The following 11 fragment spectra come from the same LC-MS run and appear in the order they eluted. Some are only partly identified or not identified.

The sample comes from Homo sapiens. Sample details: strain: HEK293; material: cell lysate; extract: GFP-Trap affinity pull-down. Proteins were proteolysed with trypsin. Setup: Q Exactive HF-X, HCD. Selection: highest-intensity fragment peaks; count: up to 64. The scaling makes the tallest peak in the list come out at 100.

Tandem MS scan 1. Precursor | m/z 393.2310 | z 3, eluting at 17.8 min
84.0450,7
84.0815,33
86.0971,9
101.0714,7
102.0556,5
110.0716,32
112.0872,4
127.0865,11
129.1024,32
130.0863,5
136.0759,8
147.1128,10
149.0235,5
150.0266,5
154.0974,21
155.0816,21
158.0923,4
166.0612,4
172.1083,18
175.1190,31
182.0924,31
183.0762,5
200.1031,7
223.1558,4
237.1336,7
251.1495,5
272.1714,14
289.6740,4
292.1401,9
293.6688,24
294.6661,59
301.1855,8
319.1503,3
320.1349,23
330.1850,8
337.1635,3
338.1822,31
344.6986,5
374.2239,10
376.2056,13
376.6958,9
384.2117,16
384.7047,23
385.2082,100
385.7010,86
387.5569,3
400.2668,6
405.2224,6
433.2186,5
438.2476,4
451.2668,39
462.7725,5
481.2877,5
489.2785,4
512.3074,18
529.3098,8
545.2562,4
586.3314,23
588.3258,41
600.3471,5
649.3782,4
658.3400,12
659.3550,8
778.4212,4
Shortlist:
1) GPVRAPAEKPR, 0.99
Elemental formula: C51H88N18O14 | Matched intensity: 22% | Bonds covered: 9 of 10 | Stretches of unproven order: R4-A5
Ions assigned:
84.0450,imm. E-H2O
84.0815,imm. K-NH3
102.0556,imm. E
112.0872,imm. R-NH3
127.0865,a2
155.0816,b2
158.0923,y1-NH3
175.1190,y1
272.1714,y2
289.6740,b6^2
374.2239,y10^3
376.2056,y7-NH3^2
387.5569,prec-NH3^3
400.2668,y3
462.7725,y8^2
481.2877,b5
512.3074,y9^2
529.3098,y4
600.3471,y5
649.3782,b7
778.4212,b8

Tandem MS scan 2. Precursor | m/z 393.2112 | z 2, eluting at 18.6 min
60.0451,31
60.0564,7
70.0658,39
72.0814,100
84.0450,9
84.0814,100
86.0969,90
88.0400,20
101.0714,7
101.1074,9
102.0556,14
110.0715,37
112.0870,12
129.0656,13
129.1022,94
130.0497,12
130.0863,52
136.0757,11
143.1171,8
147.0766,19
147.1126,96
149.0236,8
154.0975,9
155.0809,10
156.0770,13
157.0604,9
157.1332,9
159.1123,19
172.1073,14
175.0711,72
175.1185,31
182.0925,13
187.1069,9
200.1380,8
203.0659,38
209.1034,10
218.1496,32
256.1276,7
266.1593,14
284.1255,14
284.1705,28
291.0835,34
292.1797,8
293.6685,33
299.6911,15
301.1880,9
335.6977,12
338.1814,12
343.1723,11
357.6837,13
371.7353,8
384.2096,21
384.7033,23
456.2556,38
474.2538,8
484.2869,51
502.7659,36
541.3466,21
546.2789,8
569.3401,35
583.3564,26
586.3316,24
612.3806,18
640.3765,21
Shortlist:
1) DSVSLHK, 0.95
Elemental formula: C33H56N10O12 | Matched intensity: 58% | Bonds covered: 5 of 6 | Stretches of unproven order: S4-L5
Ions assigned:
60.0451,imm. S
72.0814,imm. V
84.0814,imm. K-NH3
86.0969,imm. L/I
88.0400,a1
101.1074,imm. K
110.0715,imm. H
129.1022,y1-H2O
130.0863,y1-NH3
147.1126,y1
159.1123,int SV-CO
175.0711,a2
187.1069,int SV
203.0659,b2
266.1593,y2-H2O
284.1255,b3-H2O
284.1705,y2
292.1797,y5^2
335.6977,y6^2
338.1814,int SLH
384.2096,prec-H2O^2
484.2869,y4
583.3564,y5

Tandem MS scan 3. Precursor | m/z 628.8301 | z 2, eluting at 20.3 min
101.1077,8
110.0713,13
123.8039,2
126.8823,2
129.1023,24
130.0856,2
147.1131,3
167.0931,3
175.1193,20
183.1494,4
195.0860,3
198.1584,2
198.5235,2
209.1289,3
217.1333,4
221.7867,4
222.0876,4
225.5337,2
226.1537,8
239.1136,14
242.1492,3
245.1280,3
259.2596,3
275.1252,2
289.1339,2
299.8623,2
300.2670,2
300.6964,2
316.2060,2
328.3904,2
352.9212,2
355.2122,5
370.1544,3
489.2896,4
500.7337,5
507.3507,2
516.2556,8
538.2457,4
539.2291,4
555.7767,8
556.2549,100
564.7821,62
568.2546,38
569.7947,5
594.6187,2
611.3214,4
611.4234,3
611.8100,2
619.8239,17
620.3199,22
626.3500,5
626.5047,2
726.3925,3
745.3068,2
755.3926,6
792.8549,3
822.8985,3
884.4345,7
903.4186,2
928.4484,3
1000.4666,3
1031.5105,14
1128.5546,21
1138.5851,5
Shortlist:
1) KPFEEHWRK, 0.99
Elemental formula: C59H85N17O14 | Matched intensity: 47% | Bonds covered: 7 of 8 | Stretches of unproven order: W7-R8
Ions assigned:
101.1077,a1
110.0713,imm. H
129.1023,y1-H2O
130.0856,y1-NH3
147.1131,y1
198.1584,a2
209.1289,b2-NH3
217.1333,int PF-CO
226.1537,b2
245.1280,int PF
355.2122,b3-H2O
489.2896,y3
516.2556,y7^2
555.7767,b8^2
564.7821,y8^2
619.8239,prec-H2O^2
620.3199,prec-NH3^2
626.3500,y4
755.3926,y5
884.4345,y6
1031.5105,y7
1128.5546,y8

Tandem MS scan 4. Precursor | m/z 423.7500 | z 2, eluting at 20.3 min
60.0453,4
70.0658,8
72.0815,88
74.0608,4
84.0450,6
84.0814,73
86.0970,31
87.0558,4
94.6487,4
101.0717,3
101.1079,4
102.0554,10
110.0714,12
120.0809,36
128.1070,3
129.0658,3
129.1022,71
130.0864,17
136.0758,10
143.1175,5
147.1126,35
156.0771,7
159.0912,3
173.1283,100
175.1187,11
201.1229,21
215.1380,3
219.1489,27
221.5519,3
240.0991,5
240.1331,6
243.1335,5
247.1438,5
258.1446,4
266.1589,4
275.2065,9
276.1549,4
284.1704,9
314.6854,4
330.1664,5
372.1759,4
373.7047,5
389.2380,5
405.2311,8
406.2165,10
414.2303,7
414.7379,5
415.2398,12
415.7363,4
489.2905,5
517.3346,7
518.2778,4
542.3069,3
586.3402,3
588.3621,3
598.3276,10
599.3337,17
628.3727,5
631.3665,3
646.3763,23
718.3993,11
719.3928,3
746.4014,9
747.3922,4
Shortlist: unidentified

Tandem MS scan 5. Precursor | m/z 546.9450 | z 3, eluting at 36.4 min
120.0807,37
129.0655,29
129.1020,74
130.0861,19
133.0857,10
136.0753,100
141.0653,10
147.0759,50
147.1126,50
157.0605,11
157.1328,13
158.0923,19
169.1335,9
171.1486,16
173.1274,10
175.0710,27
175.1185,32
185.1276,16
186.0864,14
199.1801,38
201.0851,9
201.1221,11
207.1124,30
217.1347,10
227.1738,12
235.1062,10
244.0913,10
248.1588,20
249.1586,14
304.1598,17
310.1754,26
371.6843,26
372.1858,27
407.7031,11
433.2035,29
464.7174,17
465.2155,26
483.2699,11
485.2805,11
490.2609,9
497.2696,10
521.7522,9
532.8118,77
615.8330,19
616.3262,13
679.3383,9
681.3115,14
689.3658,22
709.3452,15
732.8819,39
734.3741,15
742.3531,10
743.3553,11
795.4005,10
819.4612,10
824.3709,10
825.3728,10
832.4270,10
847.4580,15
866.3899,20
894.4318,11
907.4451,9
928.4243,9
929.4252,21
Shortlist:
1) SSSFNTGRIEHLYK, 0.90
Elemental formula: C72H111N21O23 | Matched intensity: 37% | Bonds covered: 5 of 13 | Stretches of unproven order: S3-F4, N5-I9, E10-L12
Ions assigned:
120.0807,imm. F
129.1020,y1-H2O
130.0861,y1-NH3
136.0753,imm. Y
147.0759,a2
147.1126,y1
157.0605,b2-H2O
175.0710,b2
244.0913,b3-H2O
310.1754,y2
615.8330,y10^2
689.3658,y5
732.8819,y12^2

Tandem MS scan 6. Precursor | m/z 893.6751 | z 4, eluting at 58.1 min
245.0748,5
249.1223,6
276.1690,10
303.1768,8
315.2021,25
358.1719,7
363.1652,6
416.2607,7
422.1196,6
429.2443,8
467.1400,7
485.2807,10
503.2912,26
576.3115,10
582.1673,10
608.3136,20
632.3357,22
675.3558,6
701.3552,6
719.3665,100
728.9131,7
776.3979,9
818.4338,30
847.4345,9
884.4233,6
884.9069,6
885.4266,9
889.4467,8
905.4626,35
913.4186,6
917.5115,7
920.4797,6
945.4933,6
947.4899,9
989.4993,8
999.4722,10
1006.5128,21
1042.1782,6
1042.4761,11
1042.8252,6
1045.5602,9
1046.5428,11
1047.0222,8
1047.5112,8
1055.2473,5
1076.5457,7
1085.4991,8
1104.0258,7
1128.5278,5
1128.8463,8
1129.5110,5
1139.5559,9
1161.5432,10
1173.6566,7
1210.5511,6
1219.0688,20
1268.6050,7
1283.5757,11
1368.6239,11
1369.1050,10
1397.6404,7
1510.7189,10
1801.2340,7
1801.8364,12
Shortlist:
1) TQQLHPVLQKPSVFGNDSDDDDETSVSESLQR, 0.99
Elemental formula: C149H235N43O59 | Matched intensity: 57% | Bonds covered: 18 of 31 | Stretches of unproven order: T1-Q3, L4-H5, P6-L8, P11-V13, F14-D17, S18-D20, Q31-R32
Ions assigned:
245.0748,int DE
303.1768,y2
358.1719,b3
416.2607,y3
485.2807,y4-H2O
503.2912,y4
608.3136,b5
632.3357,y5
701.3552,y6-H2O
719.3665,y6
728.9131,b13^2
818.4338,y7
905.4626,y8
917.5115,b8
945.4933,b17^2
989.4993,y9-NH3
1006.5128,y9
1045.5602,b9
1104.0258,b20^2
1161.5432,b21^2
1173.6566,b10
1210.5511,b22-NH3^2
1219.0688,b22^2
1283.5757,b23^2
1368.6239,b25-H2O^2
1369.1050,b25-NH3^2

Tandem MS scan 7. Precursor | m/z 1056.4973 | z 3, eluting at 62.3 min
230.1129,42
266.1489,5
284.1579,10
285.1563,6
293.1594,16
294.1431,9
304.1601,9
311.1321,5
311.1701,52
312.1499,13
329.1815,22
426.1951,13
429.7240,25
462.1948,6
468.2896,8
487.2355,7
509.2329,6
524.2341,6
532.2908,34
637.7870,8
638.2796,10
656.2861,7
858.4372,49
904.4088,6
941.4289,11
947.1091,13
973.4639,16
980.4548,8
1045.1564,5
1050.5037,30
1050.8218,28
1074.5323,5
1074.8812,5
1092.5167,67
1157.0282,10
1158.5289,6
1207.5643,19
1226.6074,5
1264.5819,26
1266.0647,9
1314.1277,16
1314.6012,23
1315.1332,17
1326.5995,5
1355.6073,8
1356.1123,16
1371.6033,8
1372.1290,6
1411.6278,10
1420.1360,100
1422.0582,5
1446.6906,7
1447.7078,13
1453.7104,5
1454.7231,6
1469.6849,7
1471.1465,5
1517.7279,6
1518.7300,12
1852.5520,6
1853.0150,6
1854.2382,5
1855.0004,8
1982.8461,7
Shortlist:
1) QTVPDVNTEPSQNEQIIWDDPTAREER, 0.90
Elemental formula: C133H207N39O51 | Matched intensity: 63% | Bonds covered: 11 of 26 | Stretches of unproven order: Q1-T2, P4-D5, P10-I17, W18-D19, P21-E25, E26-R27
Ions assigned:
230.1129,b2
304.1601,y2
311.1701,b3-H2O
312.1499,b3-NH3
329.1815,b3
426.1951,int PDVN
429.7240,y7^2
487.2355,y8^2
524.2341,b5-NH3
637.7870,y10^2
656.2861,int PDVNTE
858.4372,y7
947.1091,y24^3
973.4639,y8
1050.5037,prec-H2O^3
1050.8218,prec-NH3^3
1092.5167,y18^2
1157.0282,y19^2
1207.5643,y20^2
1264.5819,y21^2
1314.1277,y22^2
1411.6278,y24-NH3^2
1420.1360,y24^2
1469.6849,y25^2

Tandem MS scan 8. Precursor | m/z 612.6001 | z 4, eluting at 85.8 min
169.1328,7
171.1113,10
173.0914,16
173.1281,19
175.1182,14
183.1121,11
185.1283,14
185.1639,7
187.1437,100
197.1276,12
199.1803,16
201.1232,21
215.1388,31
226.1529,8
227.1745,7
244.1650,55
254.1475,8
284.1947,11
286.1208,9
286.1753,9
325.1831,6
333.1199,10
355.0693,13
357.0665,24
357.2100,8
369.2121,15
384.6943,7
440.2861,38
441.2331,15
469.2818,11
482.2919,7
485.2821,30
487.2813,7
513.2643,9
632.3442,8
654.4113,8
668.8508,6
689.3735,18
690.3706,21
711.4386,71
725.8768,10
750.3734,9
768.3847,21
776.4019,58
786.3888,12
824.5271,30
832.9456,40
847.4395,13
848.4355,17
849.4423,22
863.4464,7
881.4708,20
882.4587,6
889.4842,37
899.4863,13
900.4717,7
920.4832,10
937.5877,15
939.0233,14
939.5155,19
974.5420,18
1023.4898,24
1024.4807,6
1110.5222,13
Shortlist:
1) TLTAIAVILTNFHDGRPLPIER, 0.90
Elemental formula: C111H183N31O31 | Matched intensity: 35% | Bonds covered: 10 of 21 | Stretches of unproven order: T1-L2, T3-I5, F12-D14, G15-E21
Ions assigned:
175.1182,y1
187.1437,a2
197.1276,b2-H2O
215.1388,b2
284.1947,int IAV
286.1753,int LTA
357.2100,int TAIA
369.2121,b4-H2O
469.2818,y8^2
482.2919,b5-H2O
668.8508,y11^2
725.8768,y12^2
776.4019,y13^2
832.9456,y14^2
889.4842,y15^2
939.0233,y16^2
974.5420,y17^2

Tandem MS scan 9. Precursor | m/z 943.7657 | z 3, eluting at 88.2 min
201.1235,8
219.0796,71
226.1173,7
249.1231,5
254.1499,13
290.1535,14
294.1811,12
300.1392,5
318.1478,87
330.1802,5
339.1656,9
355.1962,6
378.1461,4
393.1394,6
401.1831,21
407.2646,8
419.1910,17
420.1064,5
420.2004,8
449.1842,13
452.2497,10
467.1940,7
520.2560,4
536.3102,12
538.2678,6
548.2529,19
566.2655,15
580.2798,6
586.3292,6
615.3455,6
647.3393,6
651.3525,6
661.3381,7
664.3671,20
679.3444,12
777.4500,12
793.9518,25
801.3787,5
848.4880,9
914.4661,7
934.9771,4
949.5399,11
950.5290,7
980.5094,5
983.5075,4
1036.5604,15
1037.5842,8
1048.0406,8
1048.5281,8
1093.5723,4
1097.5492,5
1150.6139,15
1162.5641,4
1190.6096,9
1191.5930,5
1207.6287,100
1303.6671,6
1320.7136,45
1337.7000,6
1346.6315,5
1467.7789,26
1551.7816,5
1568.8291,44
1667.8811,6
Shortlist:
1) (ac)-M(ox)DDSEVESTASILASVKEQEAQFEK, 0.60
Ions assigned:
420.1064,b3
983.5075,y18^2
1048.0406,y19^2
1097.5492,y20^2

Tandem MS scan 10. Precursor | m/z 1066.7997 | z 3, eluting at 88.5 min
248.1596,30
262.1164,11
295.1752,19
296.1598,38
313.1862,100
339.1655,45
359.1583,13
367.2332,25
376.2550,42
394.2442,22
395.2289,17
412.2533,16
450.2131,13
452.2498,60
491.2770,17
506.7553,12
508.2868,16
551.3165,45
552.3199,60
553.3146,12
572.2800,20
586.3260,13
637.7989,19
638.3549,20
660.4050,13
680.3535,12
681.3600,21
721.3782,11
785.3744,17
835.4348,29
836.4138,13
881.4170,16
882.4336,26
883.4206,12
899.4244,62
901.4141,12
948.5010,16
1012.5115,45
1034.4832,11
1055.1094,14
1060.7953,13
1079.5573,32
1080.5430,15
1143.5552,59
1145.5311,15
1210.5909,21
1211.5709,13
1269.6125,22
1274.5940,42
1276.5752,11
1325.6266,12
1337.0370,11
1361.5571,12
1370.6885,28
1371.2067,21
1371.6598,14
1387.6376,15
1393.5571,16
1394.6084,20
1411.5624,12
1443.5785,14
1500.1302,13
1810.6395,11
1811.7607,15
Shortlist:
1) (pyro)-QALVNCNWSSFNDETCLM(ox)MINM(ox)FDKTK, 0.60
2) (pyro)-QALVNCNW(ox)SSFNDETCLMMINM(ox)FDKTK, 0.30
Ions assigned for the leading candidate:
248.1596,y2
296.1598,b3
367.2332,a4
376.2550,y3
395.2289,b4
450.2131,y7^2
491.2770,y4
506.7553,y8^2
572.2800,y9^2
638.3549,y5
785.3744,y6
835.4348,y7-CH4SO
881.4170,y7-H2O
899.4244,y7
1012.5115,y8
1060.7953,prec-H2O^3
1079.5573,y9-CH4SO
1143.5552,y9
1337.0370,y22-NH3^2
1393.5571,y23-H2O^2
1443.5785,y24-NH3^2
1500.1302,y25-NH3^2

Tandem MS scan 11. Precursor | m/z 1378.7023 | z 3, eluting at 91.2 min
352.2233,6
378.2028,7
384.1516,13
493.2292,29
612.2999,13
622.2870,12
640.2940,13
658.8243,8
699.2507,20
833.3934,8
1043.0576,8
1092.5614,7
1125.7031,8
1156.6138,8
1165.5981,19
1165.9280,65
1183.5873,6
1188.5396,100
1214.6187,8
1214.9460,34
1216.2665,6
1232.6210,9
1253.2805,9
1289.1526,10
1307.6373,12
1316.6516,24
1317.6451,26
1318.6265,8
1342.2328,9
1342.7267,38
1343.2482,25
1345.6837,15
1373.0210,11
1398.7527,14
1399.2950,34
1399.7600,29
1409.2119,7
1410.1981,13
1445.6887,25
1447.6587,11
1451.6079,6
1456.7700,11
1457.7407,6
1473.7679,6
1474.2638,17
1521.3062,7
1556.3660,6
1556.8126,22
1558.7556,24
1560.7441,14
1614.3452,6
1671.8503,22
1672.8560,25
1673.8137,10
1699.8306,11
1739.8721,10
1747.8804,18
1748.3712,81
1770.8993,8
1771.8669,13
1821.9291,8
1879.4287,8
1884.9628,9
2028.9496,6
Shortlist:
1) TLYDFPGNDAEDLPFKKGEILVIIEKPEEQWWSAR, 0.90
Elemental formula: C192H285N45O57 | Matched intensity: 41% | Bonds covered: 12 of 34 | Stretches of unproven order: T1-Y3, P6-D12, P14-L21, P27-E29, Q30-R35
Ions assigned:
378.2028,b3
384.1516,int PGND
493.2292,b4
612.2999,a5
622.2870,b5-H2O
640.2940,b5
658.8243,y10^2
833.3934,y6
1188.5396,y9
1316.6516,y10
1317.6451,y10 13C
1342.2328,y22^2
1373.0210,prec-NH3^3
1398.7527,y23^2
1445.6887,y11
1451.6079,b13
1473.7679,b26^2
1474.2638,b26^2 13C
1558.7556,y12
1671.8503,y13
1672.8560,y13 13C
1747.8804,y30^2
1770.8993,y14